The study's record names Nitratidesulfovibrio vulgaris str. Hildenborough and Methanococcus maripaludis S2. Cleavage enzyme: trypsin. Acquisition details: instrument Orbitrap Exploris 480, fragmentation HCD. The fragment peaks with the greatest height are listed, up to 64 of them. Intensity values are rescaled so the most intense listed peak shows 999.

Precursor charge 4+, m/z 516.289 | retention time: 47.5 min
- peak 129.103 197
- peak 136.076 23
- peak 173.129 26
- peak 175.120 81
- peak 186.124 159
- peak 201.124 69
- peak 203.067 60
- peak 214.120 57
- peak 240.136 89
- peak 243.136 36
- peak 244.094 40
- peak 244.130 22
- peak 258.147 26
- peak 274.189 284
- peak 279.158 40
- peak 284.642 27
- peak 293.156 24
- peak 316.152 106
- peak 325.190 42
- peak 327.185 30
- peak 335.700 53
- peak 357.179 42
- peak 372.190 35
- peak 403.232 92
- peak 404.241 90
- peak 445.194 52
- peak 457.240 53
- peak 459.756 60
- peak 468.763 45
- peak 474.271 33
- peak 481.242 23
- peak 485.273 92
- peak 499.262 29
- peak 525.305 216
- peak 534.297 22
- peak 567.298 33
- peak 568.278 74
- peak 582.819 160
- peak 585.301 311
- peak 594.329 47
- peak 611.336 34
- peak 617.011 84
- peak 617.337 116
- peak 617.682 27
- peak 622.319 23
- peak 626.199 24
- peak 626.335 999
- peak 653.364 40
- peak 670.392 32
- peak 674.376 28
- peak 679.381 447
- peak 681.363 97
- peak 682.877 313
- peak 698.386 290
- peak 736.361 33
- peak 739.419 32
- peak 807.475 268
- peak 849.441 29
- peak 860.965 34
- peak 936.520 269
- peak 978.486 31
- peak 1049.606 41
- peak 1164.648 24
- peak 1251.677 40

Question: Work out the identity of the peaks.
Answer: y1 (175.120); y2 (274.189); y3 (403.232); y5 (679.381); y6 (807.475); y6^2 (404.241); y7 (936.520); y7^2 (468.763); y8 (1049.606); y8^2 (525.305); y9^2 (582.819); y10^2 (626.335); y11^2 (682.877); y12^2 (739.419); y14^2 (860.965); y15^3 (617.011); b2 (214.120); b4 (457.240); b5 (585.301); b5^2 (293.156); b6 (698.386); y7-H2O^2 (459.756); b3-NH3 (325.190); b5-NH3 (568.278); b5-NH3^2 (284.642); b6-NH3 (681.363); a2 (186.124); a6 (670.392); IS-CO internal (173.129); IS internal (201.124); SD internal (203.067); EK-H2O internal (240.136); IE internal (243.136); DQ internal (244.094); KD internal (244.130); EK internal (258.147); ISD internal (316.152); DQL internal (357.179); KDQ internal (372.190); SDIE internal (445.194); KDQL internal (485.273); IEKY internal (534.297); immonium Y (136.076)

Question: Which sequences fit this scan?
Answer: NVKDQLISDIEKYLEVR
Chance of being right: 99%

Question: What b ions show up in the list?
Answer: b2, b4, b5 and b6.

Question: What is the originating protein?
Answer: Transcriptional regulator, TetR family (DVU_2582, Q728M1, Nitratidesulfovibrio vulgaris), residues 55 to 71.

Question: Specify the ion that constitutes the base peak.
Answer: The annotation at m/z 626.335 is y10^2, which stands for the last 10 residues (SDIEKYLEVR), charge 2+.

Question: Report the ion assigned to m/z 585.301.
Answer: Peak at m/z 585.301, assigned b5: the first 5 residues (NVKDQ), charge 1+.